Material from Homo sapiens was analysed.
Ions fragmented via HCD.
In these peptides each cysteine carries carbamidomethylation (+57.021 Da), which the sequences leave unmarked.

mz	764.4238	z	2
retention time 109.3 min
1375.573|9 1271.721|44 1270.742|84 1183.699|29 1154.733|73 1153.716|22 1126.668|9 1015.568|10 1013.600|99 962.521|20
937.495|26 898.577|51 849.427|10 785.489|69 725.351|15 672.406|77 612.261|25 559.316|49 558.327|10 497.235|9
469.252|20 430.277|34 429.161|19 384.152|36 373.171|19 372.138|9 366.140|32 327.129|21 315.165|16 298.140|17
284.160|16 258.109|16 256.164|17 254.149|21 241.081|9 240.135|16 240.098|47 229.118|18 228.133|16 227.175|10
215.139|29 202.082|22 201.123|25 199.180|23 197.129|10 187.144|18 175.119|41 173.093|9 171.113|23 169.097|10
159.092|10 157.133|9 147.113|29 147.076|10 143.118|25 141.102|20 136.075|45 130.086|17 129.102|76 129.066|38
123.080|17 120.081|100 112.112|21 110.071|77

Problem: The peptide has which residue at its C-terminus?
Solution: The residue is arginine (R).

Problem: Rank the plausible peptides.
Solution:
1. EQSGLDLLLEALAR	99%

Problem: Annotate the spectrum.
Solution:
- y1+, 175.119
- b2-H2O+, 240.098
- b2-NH3+, 241.081
- int(ALA), 256.164
- b2+, 258.109
- b3-H2O+, 327.129
- int(SGLD), 373.171
- b4-H2O+, 384.152
- y4+, 430.277
- b5-H2O+, 497.235
- y5+, 559.316
- b6-H2O+, 612.261
- y6+, 672.406
- b7-H2O+, 725.351
- y7+, 785.489
- y8+, 898.577
- y9+, 1013.600
- y10+, 1126.668
- y11+, 1183.699
- y12+, 1270.742

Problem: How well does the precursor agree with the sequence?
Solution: That is an error of +1.7 ppm, since the calculated m/z is 764.4225.